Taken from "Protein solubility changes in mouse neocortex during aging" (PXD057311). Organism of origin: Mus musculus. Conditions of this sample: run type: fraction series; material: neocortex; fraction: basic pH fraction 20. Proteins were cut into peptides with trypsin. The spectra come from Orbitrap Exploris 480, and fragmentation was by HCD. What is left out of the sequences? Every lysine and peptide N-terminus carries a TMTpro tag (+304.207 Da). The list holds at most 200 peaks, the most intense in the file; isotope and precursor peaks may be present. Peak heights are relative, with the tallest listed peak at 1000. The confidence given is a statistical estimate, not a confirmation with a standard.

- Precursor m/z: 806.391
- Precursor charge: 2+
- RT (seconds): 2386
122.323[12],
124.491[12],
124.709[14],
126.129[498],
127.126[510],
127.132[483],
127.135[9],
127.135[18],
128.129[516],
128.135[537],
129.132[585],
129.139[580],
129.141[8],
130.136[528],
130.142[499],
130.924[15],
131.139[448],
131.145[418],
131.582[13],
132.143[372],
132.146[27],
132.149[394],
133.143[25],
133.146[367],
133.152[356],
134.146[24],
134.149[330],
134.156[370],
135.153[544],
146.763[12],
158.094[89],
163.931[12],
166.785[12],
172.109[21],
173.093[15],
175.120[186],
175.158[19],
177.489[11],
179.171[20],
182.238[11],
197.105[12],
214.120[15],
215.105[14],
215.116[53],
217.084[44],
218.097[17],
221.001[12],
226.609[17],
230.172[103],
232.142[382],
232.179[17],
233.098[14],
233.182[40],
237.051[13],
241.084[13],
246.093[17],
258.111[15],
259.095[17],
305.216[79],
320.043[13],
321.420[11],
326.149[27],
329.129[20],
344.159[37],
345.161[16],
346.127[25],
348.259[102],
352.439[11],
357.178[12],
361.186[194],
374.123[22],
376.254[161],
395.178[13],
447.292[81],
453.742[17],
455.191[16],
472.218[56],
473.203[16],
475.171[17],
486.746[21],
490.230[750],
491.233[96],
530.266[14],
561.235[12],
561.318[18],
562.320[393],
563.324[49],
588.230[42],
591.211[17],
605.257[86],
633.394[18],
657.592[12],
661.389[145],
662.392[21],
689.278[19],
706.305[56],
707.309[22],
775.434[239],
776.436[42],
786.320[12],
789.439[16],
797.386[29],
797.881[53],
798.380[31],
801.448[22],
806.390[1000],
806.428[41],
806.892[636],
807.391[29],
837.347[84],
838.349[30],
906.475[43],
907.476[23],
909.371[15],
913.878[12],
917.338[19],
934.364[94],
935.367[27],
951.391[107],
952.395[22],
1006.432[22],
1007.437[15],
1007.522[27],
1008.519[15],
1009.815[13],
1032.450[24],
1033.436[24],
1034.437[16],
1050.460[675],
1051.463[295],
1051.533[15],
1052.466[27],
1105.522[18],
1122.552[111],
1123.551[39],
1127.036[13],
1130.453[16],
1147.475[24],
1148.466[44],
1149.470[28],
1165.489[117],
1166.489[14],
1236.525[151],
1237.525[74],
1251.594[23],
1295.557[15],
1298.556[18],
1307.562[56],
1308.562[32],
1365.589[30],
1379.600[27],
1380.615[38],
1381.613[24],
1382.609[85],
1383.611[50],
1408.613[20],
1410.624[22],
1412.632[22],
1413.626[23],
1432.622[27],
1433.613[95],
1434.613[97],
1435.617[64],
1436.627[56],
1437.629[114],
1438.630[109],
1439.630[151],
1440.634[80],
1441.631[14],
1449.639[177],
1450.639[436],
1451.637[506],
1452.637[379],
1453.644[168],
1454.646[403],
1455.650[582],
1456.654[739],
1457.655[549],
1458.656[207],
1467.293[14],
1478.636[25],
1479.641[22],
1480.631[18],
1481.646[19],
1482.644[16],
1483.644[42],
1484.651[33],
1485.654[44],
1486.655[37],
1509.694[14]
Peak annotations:
126.13	reporter ion
127.13	reporter ion
127.13	reporter ion
127.14	reporter ion
127.14	reporter ion
128.13	reporter ion
128.14	reporter ion
129.13	reporter ion
129.14	reporter ion
129.14	reporter ion
130.14	reporter ion
130.14	reporter ion
131.14	reporter ion
131.15	reporter ion
132.14	reporter ion
132.15	reporter ion
132.15	reporter ion
133.14	reporter ion
133.15	reporter ion
133.15	reporter ion
134.15	reporter ion
134.15	reporter ion
134.16	reporter ion
135.15	reporter ion
158.09	y(1)-NH3
175.12	y(1)
214.12	internal VN
215.11	internal DV
215.12	y(2)-NH3
217.08	internal TD
218.10	internal NM-CO
232.14	y(2)
233.10	internal MT
241.08	internal EE-H2O
246.09	internal NM
259.10	internal EE
305.22	whole tag
344.16	y(3)-NH3
345.16	internal VNM
346.13	internal TDE
348.26	a(1)
361.19	y(3)
374.12	internal DEE
376.25	b(1)
447.29	b(2)
472.22	y(4)-H2O
473.20	y(4)-NH3
475.17	internal TDEE
490.23	y(4)
491.23	y(4)+i
562.32	b(3)
563.32	b(3)+i
588.23	y(5)-NH3
605.26	y(5)
633.39	a(4)
661.39	b(4)
662.39	b(4)+i
689.28	y(6)-NH3
706.31	y(6)
707.31	y(6)+i
775.43	b(5)
776.44	b(5)+i
797.39	precursor-H2O^2
797.88	precursor-NH3^2
798.38	precursor-NH3^2+i
806.39	precursor^2
806.89	precursor^2+i
807.39	precursor^2+2i
837.35	y(7)
838.35	y(7)+i
906.48	b(6)
907.48	b(6)+i
934.36	y(8)-NH3
935.37	y(8)-NH3+i
951.39	y(8)
952.40	y(8)+i
1007.52	b(7)
1008.52	b(7)+i
1032.45	y(9)-H2O
1033.44	y(9)-NH3
1034.44	y(9)-NH3+i
1050.46	y(9)
1051.46	y(9)+i
1052.47	y(9)+2i
1105.52	b(8)-NH3
1122.55	b(8)
1123.55	b(8)+i
1147.48	y(10)-H2O
1148.47	y(10)-NH3
1149.47	y(10)-NH3+i
1165.49	y(10)
1166.49	y(10)+i
1236.53	y(11)
1237.53	y(11)+i
1251.59	b(9)
Peptide call: AADVNMTDEEGR, probability 99%
Mods: only the fixed ones
Elemental formula: C58[13C]7H107N17[15N]2O26S
Calculated mass: 1610.7531 Da
Share of listed intensity explained: 71%
Cleavages seen: 11 of 11
From protein: Acyl-CoA-binding domain-containing protein 6 (Acbd6, Q9D061)
Position in protein: 182-193
Observed mass: 1610.767 Da